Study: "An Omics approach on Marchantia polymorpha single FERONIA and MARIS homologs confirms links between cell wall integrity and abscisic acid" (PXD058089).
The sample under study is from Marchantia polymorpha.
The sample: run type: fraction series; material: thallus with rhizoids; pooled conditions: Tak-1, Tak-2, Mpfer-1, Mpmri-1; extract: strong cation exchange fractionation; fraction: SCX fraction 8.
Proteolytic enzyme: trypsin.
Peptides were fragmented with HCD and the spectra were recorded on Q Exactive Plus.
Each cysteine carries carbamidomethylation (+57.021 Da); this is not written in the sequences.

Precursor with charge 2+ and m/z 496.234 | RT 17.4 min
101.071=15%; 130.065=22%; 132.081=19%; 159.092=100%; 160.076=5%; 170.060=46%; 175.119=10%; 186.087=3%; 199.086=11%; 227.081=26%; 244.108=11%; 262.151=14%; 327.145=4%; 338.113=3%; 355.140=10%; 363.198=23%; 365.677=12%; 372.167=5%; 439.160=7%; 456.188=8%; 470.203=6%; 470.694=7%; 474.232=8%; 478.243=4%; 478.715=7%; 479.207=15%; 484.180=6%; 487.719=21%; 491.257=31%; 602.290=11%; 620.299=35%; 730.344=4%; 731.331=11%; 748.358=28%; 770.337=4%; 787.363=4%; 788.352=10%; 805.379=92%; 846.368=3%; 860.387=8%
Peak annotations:
175.12  y1 +R
262.15  y2 +S
363.20  y3 +T
491.26  y4 +Q
620.30  y5 +E
748.36  y6 +Q
805.38  y7 +G
244.11  b2 +WG
372.17  b3 +Q
474.23  y4-NH3
602.29  y5-H2O
730.34  y6-H2O
731.33  y6-NH3
365.68  y6-H2O(2+)
787.36  y7-H2O
788.35  y7-NH3
355.14  b3-NH3
484.18  b4-NH3
487.72  precursor-NH3(2+)
186.09  internal GQ
101.07  Q immonium
159.09  W immonium
Proposed peptide: WGQEQTSR
ID confidence: 0.99
Formula: C41H62N14O15 | Monoisotopic mass: 990.4519 Da | Cleavages seen: 7 of 7 | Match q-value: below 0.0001 | Observed mass: 990.453 Da | Order not fixed by the main ion series: none